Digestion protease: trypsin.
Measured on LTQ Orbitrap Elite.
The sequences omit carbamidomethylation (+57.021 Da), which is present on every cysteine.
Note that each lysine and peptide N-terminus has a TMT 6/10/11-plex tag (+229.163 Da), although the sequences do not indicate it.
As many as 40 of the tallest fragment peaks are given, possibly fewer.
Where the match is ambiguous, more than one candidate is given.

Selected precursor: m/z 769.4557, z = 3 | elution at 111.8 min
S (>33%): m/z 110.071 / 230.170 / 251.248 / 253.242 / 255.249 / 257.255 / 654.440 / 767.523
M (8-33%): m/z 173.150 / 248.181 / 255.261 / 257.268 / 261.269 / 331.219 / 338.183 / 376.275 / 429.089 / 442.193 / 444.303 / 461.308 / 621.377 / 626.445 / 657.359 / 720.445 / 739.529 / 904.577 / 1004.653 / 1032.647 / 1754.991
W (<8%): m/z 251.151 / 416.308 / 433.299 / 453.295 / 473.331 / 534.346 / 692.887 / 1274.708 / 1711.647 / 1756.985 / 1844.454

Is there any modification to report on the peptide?
None to report.

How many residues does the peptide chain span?
Length: 17 residues.

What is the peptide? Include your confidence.
TLPILHQPSEQIVSSAK (99%)

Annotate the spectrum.
110.071 → Imm-H
230.170 → whole tag
331.219 → b1
376.275 → y1
416.308 → a2
442.193 → QPSE internal
444.303 → b2
534.346 → y3
621.377 → y4
626.445 → a4
654.440 → b4
692.887 → y11-H2O++
720.445 → y5
739.529 → a5
767.523 → b5
904.577 → b6
1004.653 → a7
1032.647 → b7
1274.708 → y10
1754.991 → b14-H2O